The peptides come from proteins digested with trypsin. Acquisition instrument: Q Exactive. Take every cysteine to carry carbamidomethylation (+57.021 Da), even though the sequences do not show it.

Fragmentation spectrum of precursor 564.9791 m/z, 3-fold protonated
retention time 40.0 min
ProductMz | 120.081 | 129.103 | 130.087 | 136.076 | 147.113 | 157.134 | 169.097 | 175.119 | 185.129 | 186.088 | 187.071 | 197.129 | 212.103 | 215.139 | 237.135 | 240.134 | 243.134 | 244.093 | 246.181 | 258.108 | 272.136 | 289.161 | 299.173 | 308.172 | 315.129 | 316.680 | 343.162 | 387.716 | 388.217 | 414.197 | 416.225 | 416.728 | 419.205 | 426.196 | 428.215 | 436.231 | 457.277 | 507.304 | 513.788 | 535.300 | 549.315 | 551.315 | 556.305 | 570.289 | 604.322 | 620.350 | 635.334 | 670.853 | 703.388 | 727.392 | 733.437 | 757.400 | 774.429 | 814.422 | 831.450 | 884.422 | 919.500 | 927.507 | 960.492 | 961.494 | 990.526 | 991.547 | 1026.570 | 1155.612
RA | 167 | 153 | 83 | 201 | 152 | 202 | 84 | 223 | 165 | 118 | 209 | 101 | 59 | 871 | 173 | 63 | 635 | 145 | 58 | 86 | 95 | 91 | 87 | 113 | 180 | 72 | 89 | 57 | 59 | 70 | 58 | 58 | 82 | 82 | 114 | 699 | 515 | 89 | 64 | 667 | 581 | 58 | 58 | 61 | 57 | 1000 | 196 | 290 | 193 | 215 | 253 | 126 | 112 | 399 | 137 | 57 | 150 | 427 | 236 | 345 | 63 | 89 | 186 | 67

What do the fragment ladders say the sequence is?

The 3+ precursor ion, m/z 564.9791, has neutral mass 1691.915 Da.

y ions in order from the C-terminus, measured from water plus a proton (19.018):
y1 175.119: +156.101 = R
y2 289.161: +114.042 = N
y4 549.315: +260.154 = a gap (could be F + L/I, in either order)
y5 620.350: +71.035 = A
y6 733.437: +113.087 = L/I
y? 919.500: +186.063 = a gap (could be W, or A + D, or E + G, in either order)
Whole peptide (MH+) minus the last y ion: 773.42 = unidentified residues

b series, read from the N-terminus, beginning at a proton (1.007):
b2 237.135: +236.128 = a gap (could be H + V, in either order)
b3 308.172: +71.037 = A
b4 436.231: +128.059 = Q
b5 535.300: +99.069 = V
b7 703.388: +168.088 = a gap (could be A + P, in either order)
b8 774.429: +71.041 = A
b9 831.450: +57.021 = G
b10 960.492: +129.042 = E

What the steps support is [gap 236.128]AQV[gap 168.088]AGELA[gap 260.154]NR; they leave the rest open. Each L may be isoleucine.

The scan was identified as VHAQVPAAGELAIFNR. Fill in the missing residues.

236.128: VH, 236.127 by calculation
168.088: PA, 168.090 by calculation
260.154: IF, 260.152 by calculation
Total: 1691.911 Da calculated, 1691.915 Da from the precursor.

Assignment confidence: 99%
Assignments: F immonium (120.081), internal LA-28 (157.134), internal PA (169.097), y1 (175.119), internal LA (185.129), internal GE (187.071), internal VP (197.129), b2 (237.135), internal PAA (240.134), internal AGE (258.108), y2-17 (272.136), y2 (289.161), internal AQV (299.173), b3 (308.172), b6^2 (316.680), b8^2 (387.716), b9^2 (416.225), b9^2 isotope (416.728), b4-17 (419.205), internal PAAGE (426.196), b4 (436.231), a5 (507.304), b5 (535.300), y4 (549.315), y5 (620.350), b7 (703.388), y6 (733.437), b8-17 (757.400), b8 (774.429), b9-17 (814.422), b9 (831.450), y8 (919.500), b10 (960.492)
Further peaks fit a co-eluting peptide: LEIANEVLGHYPNVK (3+, m/z 565.98): y1 (147.113), b2 (243.134), y2 (246.181), y4 (457.277), y8 (927.507), y9 (1026.570), y10 (1155.612)